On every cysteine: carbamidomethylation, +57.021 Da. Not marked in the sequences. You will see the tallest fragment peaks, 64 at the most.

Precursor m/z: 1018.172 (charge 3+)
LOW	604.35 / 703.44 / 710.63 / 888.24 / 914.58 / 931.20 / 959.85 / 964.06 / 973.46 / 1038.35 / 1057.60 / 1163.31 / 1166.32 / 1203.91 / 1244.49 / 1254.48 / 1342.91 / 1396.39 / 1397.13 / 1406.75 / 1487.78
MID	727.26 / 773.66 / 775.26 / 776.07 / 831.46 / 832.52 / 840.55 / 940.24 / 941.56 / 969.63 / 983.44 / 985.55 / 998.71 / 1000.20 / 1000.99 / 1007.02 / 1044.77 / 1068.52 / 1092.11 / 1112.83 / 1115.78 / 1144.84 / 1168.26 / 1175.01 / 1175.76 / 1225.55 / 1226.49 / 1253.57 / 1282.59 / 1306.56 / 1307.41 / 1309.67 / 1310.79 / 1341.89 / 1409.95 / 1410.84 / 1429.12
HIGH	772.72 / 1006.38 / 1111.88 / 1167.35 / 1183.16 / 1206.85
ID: VPDEYVQPEPVAYKQPENLHSWLADK
Confidence: confident
Chemical formula: C140H206N34O43; Backbone bonds with an ion: 9 of 25; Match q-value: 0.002; Source protein: Eukaryotic translation initiation factor 3 subunit B (CHLRE_03g190100v5, A8IRV6); Measured neutral mass: 3051.494 Da
Annotation: {"y_11": 1309.67, "y_17^2": 998.71, "y_19^2": 1111.88, "y_24^2": 1429.12, "b_5": 604.35, "b_6": 703.44, "b_7": 831.46, "b_9": 1057.60, "b_11": 1253.57, "b_13": 1487.78, "b_24^2": 1396.39, "y_8 or b_25^3": 969.63, "b_17^2 or y_25^3": 985.55, "y_21^2 or a_11": 1225.55, "b_12-H2O or y_22^2": 1306.56, "b_11 iso1": 1254.48, "y_11 iso1": 1310.79}

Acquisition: The sample originates from Chlamydomonas reinhardtii. The enzyme used for digestion was trypsin. Fragments were measured at unit resolution, so match them within 0.5 m/z.